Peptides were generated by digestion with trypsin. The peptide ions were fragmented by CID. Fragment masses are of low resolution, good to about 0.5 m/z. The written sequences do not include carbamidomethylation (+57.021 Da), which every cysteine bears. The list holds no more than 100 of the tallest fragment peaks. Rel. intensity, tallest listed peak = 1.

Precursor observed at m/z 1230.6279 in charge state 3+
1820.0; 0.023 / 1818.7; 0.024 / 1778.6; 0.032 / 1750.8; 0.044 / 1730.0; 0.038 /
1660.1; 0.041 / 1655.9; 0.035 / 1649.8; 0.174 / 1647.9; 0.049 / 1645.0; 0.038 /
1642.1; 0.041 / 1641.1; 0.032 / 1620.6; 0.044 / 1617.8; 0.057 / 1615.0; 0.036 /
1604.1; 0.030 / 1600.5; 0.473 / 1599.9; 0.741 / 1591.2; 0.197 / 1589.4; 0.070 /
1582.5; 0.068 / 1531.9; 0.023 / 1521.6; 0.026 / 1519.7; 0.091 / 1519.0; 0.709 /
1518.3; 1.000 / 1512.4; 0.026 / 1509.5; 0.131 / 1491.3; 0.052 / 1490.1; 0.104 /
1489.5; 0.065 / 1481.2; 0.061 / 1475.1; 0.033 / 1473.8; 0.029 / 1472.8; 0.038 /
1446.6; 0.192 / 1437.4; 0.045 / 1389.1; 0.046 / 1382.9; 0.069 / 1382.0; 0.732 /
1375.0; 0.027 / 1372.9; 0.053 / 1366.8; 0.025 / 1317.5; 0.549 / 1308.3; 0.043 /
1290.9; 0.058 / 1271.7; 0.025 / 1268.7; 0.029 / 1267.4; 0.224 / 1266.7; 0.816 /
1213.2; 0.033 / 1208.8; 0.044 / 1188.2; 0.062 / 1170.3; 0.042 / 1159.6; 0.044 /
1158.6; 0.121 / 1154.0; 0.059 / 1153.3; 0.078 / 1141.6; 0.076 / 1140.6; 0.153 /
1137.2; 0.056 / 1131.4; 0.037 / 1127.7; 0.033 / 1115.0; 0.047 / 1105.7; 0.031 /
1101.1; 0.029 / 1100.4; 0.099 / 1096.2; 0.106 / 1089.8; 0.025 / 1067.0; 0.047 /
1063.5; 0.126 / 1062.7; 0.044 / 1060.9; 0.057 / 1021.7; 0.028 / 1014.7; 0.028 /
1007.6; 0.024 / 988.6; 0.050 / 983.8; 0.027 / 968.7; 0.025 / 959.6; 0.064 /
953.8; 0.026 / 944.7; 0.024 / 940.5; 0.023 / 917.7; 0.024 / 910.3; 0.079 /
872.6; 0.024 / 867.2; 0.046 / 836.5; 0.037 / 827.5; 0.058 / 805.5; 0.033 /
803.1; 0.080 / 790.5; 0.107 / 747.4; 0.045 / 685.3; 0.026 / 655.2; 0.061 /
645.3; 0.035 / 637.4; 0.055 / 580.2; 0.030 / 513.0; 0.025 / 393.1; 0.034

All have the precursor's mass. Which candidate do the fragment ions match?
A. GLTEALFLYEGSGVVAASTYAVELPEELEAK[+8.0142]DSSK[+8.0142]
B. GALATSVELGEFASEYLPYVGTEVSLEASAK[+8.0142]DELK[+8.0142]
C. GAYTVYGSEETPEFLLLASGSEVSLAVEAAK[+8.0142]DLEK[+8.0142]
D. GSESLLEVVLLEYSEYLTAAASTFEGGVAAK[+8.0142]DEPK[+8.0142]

GAYTVYGSEETPEFLLLASGSEVSLAVEAAK[+8.0142]DLEK[+8.0142] (C).

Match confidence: 98%
Fragment assignments: [(790.5, "y_7"), (1089.8, "y_10 +AVE"), (1820.0, "y_18"), (1266.7, "y_24²⁺"), (1317.5, "y_25²⁺ +T"), (1382.0, "y_26²⁺ +E"), (1446.6, "y_27²⁺ +E"), (1490.1, "y_28²⁺ +S"), (1518.3, "y_29²⁺ +G"), (1599.9, "y_30²⁺ +Y"), (1649.8, "y_31²⁺ +V"), (393.1, "b_4"), (655.2, "b_6 +VY"), (1158.6, "b_11"), (1531.9, "b_14 +PEF"), (1271.7, "y_12-H2O"), (1509.5, "y_29-H2O²⁺"), (637.4, "b_6-H2O"), (1140.6, "b_11-H2O"), (1591.2, "y_30-H2O²⁺ or y_30-NH3²⁺"), (1141.6, "b_11-H2O M+1"), (1159.6, "b_11 M+1")]